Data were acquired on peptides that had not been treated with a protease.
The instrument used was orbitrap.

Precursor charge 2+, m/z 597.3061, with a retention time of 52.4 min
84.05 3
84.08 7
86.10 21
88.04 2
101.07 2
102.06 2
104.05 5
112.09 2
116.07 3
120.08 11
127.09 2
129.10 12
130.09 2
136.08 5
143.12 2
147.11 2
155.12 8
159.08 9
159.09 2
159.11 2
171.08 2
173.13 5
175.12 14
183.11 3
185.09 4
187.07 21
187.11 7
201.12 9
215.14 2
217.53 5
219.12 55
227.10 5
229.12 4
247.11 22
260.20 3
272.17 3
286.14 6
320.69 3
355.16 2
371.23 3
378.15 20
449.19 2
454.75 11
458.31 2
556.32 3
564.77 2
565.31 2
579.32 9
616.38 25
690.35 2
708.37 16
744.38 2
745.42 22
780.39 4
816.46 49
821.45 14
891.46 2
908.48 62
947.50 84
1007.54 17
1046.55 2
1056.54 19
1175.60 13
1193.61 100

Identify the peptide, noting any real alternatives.
M[Oxidation]VMAEGTAVLR - 99%

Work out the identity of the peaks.
175.12 y1+ | 458.31 y4+ | 616.38 y6+ | 745.42 y7+ | 816.46 y8+ | 947.50 y9+ | 1046.55 y10+ | 247.11 b2+ | 378.15 b3+ | 449.19 b4+ | 183.11 b2-CH4SO+ | 219.12 a2+ | 159.08 int. GT | 187.07 int. EG | 84.05 imm. E-H2O | 86.10 imm. L/I | 102.06 imm. E | 104.05 imm. M | 112.09 imm. R-NH3